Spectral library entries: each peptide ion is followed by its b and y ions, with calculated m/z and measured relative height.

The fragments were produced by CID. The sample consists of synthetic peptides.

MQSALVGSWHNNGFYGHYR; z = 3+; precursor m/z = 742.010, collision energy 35
(260.106, 5) = b2+; (266.635, 1) = y4++; (338.182, 1) = y2+; (347.138, 1) = b3+; (348.167, 1) = y5++
(418.175, 1) = b4+; (421.701, 1) = y6++; (450.212, 1) = y7++; (475.241, 1) = y3+; (507.233, 1) = y8++
(531.260, 2) = b5+; (532.263, 2) = y4+; (564.255, 1) = y9++; (606.285, 1) = b11++; (630.328, 3) = b6+
(632.784, 3) = y10++; (663.306, 1) = b12++; (687.349, 2) = b7+; (691.817, 1) = b13++; (695.326, 5) = y5+
(725.824, 3) = y11++; (765.351, 1) = b14++; (769.340, 6) = y12++; (774.381, 1) = b8+; (797.850, 43) = y13++
(842.394, 1) = y6+; (846.883, 1) = b15++; (847.385, 29) = y14++; (899.416, 1) = y7+; (903.927, 18) = y15++
(939.445, 19) = y16++; (943.923, 1) = b17++; (960.461, 1) = b9+; (982.961, 100) = y17++; (1013.459, 1) = y8+
(1097.520, 1) = b10+; (1127.502, 1) = y9+; (1211.563, 1) = b11+; (1264.561, 1) = y10+; (1325.606, 1) = b12+
(1450.640, 1) = y11+; (1529.695, 1) = b14+; (1594.693, 1) = y13+; (1692.759, 1) = b15+; (1693.762, 1) = y14+

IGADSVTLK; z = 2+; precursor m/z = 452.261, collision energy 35
(147.113, 5) = y1+; (171.113, 27) = b2+; (242.150, 9) = b3+; (260.197, 4) = y2+; (274.176, 1) = y5++
(357.177, 17) = b4+; (361.245, 14) = y3+; (367.208, 5) = y7++; (395.719, 8) = y8++; (460.313, 5) = y4+
(543.277, 3) = b6+; (547.345, 25) = y5+; (644.325, 3) = b7+; (662.372, 30) = y6+; (733.409, 68) = y7+
(757.409, 9) = b8+; (790.430, 100) = y8+

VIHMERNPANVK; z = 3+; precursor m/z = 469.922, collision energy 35
(147.113, 1) = y1+; (213.160, 4) = b2+; (216.134, 1) = y4++; (241.133, 1) = b4++; (246.181, 1) = y2+
(264.661, 1) = y5++; (321.682, 1) = y6++; (350.219, 6) = b3+; (360.224, 1) = y3+; (383.705, 3) = b6++
(431.261, 1) = y4+; (440.727, 3) = b7++; (464.254, 8) = y8++; (481.259, 1) = b4+; (489.253, 1) = b8++
(524.771, 1) = b9++; (528.314, 2) = y5+; (529.774, 25) = y9++; (581.793, 6) = b10++; (598.304, 100) = y10++
(610.302, 1) = b5+; (631.327, 4) = b11++; (642.357, 1) = y6+; (654.846, 5) = y11++; (766.403, 1) = b6+
(798.458, 1) = y7+; (880.446, 1) = b7+; (927.501, 1) = y8+; (1048.536, 1) = b9+; (1058.541, 1) = y9+
(1162.579, 1) = b10+

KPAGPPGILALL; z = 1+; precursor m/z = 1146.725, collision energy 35
(354.214, 1) = b4+; (429.307, 1) = y4+; (451.266, 2) = b5+; (542.391, 1) = y5+; (548.319, 1) = b6+
(599.413, 1) = y6+; (605.341, 3) = b7+; (696.465, 7) = y7+; (718.425, 24) = b8+; (793.518, 69) = y8+
(831.509, 27) = b9+; (850.540, 39) = y9+; (902.546, 39) = b10+; (921.577, 13) = y10+; (1015.630, 100) = b11+
(1018.630, 23) = y11+

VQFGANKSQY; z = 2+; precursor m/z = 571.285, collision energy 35
(182.081, 5) = y1+; (228.134, 41) = b2+; (310.140, 3) = y2+; (373.203, 1) = b7++; (375.203, 14) = b3+
(384.188, 1) = y7++; (397.172, 4) = y3+; (416.719, 4) = b8++; (432.224, 3) = b4+; (457.722, 10) = y8++
(480.749, 52) = b9++; (503.261, 6) = b5+; (521.751, 6) = y9++; (525.267, 4) = y4+; (617.304, 4) = b6+
(639.310, 11) = y5+; (710.347, 6) = y6+; (745.399, 8) = b7+; (767.368, 30) = y7+; (832.431, 10) = b8+
(914.437, 100) = y8+; (960.490, 15) = b9+

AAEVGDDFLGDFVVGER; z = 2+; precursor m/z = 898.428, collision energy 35
(272.124, 2) = b3+; (304.162, 1) = y2+; (361.183, 28) = y3+; (371.193, 5) = b4+; (428.214, 1) = b5+
(460.251, 27) = y4+; (496.264, 1) = y9++; (543.241, 3) = b6+; (559.320, 15) = y5+; (627.312, 1) = y11++
(658.268, 7) = b7+; (684.825, 1) = y12++; (706.388, 20) = y6+; (713.336, 1) = y13++; (762.870, 40) = y14++
(805.336, 18) = b8+; (821.415, 15) = y7+; (827.391, 14) = y15++; (862.910, 1) = y16++; (878.437, 100) = y8+
(918.420, 30) = b9+; (975.442, 8) = b10+; (991.521, 40) = y9+; (1090.469, 12) = b11+; (1138.589, 18) = y10+
(1237.537, 9) = b12+; (1253.616, 11) = y11+; (1336.606, 23) = b13+; (1368.643, 8) = y12+; (1425.664, 31) = y13+
(1435.674, 28) = b14+; (1492.695, 2) = b15+; (1524.733, 4) = y14+; (1621.738, 6) = b16+; (1653.776, 1) = y15+

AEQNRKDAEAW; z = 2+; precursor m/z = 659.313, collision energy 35
(201.087, 9) = b2+; (205.097, 10) = y1+; (276.134, 18) = y2+; (300.148, 1) = b5++; (329.146, 3) = b3+
(360.172, 1) = y6++; (364.196, 2) = b6++; (405.177, 4) = y3+; (421.709, 16) = b7++; (438.222, 1) = y7++
(443.188, 6) = b4+; (457.228, 35) = b8++; (476.214, 5) = y4+; (495.244, 13) = y8++; (521.749, 55) = b9++
(557.268, 100) = b10++; (559.273, 42) = y9++; (591.241, 4) = y5+; (599.290, 19) = b5+; (623.794, 5) = y10++
(719.336, 7) = y6+; (727.385, 24) = b6+; (842.411, 46) = b7+; (875.437, 4) = y7+; (913.449, 36) = b8+
(989.480, 5) = y8+; (1042.491, 22) = b9+; (1113.528, 9) = b10+; (1117.538, 4) = y9+

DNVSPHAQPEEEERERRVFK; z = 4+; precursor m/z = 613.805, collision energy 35
(183.788, 1) = y4+++; (197.128, 1) = y3++; (230.077, 33) = b2+; (235.822, 1) = y5+++; (275.179, 1) = y4++
(278.836, 1) = y6+++; (294.181, 1) = y2+; (329.146, 13) = b3+; (330.870, 5) = y7+++; (353.230, 6) = y5++
(373.884, 3) = y8+++; (393.250, 1) = y3+; (416.178, 8) = b4+; (425.196, 1) = b8++; (459.913, 7) = y10+++
(495.801, 2) = y7++; (513.230, 2) = b5+; (535.278, 4) = y12+++; (538.244, 1) = b10++; (540.241, 6) = b14+++
(549.351, 3) = y4+; (560.323, 6) = y8++; (577.964, 23) = y13+++; (583.255, 8) = b15+++; (601.643, 14) = y14+++
(602.765, 6) = b11++; (624.844, 3) = y9++; (635.289, 1) = b16+++; (650.289, 1) = b6+; (667.286, 7) = b12++
(679.680, 89) = y16+++; (687.323, 2) = b17+++; (689.365, 4) = y10++; (705.452, 1) = y5+; (708.691, 100) = y17+++
(720.346, 1) = b18+++; (721.326, 1) = b7+; (731.808, 3) = b13++; (753.887, 1) = y11++; (769.368, 9) = b19+++
(802.413, 12) = y12++; (809.858, 1) = b14++; (834.494, 1) = y6+; (849.385, 2) = b8+; (866.442, 4) = y13++
(874.380, 1) = b15++; (901.961, 11) = y14++; (946.438, 1) = b9+; (952.430, 1) = b16++; (970.490, 4) = y15++
(990.596, 1) = y7+; (1019.017, 1) = y16++; (1030.481, 1) = b17++; (1062.533, 1) = y17++; (1075.480, 1) = b10+
(1204.523, 1) = b11+; (1333.566, 1) = b12+; (1462.608, 1) = b13+

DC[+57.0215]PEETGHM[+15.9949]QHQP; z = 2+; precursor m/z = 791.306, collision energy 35
(244.129, 1) = y2+; (276.065, 1) = b2+; (373.118, 1) = b3+; (381.188, 1) = y3+; (425.685, 1) = y7++
(476.209, 1) = y8++; (502.160, 1) = b4+; (509.247, 1) = y4+; (537.187, 1) = b9++; (540.730, 2) = y9++
(601.216, 1) = b10++; (605.251, 1) = y10++; (631.203, 2) = b5+; (653.778, 22) = y11++; (656.282, 3) = y5+
(669.746, 5) = b11++; (732.250, 2) = b6+; (733.775, 100) = b12++; (733.793, 100) = y12++; (793.341, 1) = y6+
(850.362, 3) = y7+; (926.331, 3) = b8+; (951.410, 4) = y8+; (1073.366, 1) = b9+; (1080.453, 2) = y9+
(1201.425, 2) = b10+; (1209.495, 1) = y10+; (1306.548, 2) = y11+; (1338.484, 4) = b11+; (1466.542, 1) = b12+
(1466.579, 1) = y12+

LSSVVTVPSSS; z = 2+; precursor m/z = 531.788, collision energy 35
(193.082, 1) = y2+; (201.123, 2) = b2+; (280.114, 1) = y3+; (288.155, 1) = b3+; (377.167, 100) = y4+
(387.224, 2) = b4+; (476.235, 57) = y5+; (486.292, 22) = b5+; (577.283, 28) = y6+; (587.340, 48) = b6+
(676.351, 5) = y7+; (686.408, 97) = b7+; (775.420, 1) = y8+; (783.461, 1) = b8+; (862.452, 1) = y9+
(870.493, 2) = b9+; (949.484, 1) = y10+; (957.525, 4) = b10+

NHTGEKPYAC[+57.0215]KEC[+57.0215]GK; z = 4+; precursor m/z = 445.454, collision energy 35
(126.558, 1) = b2++; (147.113, 1) = y1+; (177.082, 1) = b3++; (204.134, 3) = y2+; (205.593, 1) = b4++
(223.110, 2) = b6+++; (247.107, 1) = y4++; (252.109, 25) = b2+; (261.116, 2) = y6+++; (270.114, 1) = b5++
(311.155, 3) = y5++; (333.495, 1) = b9+++; (339.149, 2) = y8+++; (353.157, 4) = b3+; (364.165, 9) = y3+
(382.688, 5) = b7++; (386.838, 6) = b10+++; (391.170, 4) = y6++; (410.178, 14) = b4+; (429.536, 55) = b11+++
(464.220, 5) = b8++; (472.551, 7) = b12+++; (493.208, 16) = y4+; (499.738, 6) = b9++; (508.220, 18) = y8++
(525.894, 7) = b13+++; (539.221, 26) = b5+; (544.901, 5) = b14+++; (555.589, 15) = y14+++; (556.747, 100) = y9++
(579.753, 5) = b10++; (620.794, 2) = y10++; (621.302, 6) = y5+; (643.801, 4) = b11++; (667.316, 10) = b6+
(708.322, 1) = b12++; (781.333, 3) = y6+; (852.370, 3) = y7+; (998.469, 1) = b9+